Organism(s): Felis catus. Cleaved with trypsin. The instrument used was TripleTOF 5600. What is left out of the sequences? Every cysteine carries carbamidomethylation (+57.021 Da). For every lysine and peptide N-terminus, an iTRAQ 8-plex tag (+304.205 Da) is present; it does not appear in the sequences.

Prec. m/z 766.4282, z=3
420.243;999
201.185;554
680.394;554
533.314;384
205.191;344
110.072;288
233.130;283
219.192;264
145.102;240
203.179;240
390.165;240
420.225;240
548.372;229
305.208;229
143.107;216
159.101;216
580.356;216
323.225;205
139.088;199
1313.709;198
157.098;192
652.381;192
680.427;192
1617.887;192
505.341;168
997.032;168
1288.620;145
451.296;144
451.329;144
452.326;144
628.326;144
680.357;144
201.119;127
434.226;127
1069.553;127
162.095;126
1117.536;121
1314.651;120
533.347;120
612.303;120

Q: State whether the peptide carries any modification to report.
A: The answer is no.

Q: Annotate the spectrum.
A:
y(2) +EK: 580.356
y(8): 1617.887
b(1) +D: 420.243
b(2) +L: 533.314
b(3) +F: 680.394
b(6) +PYE: 1069.553
PYE internal: 390.165

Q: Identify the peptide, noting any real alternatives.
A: DLFPYEESKEK
Conf.: 99%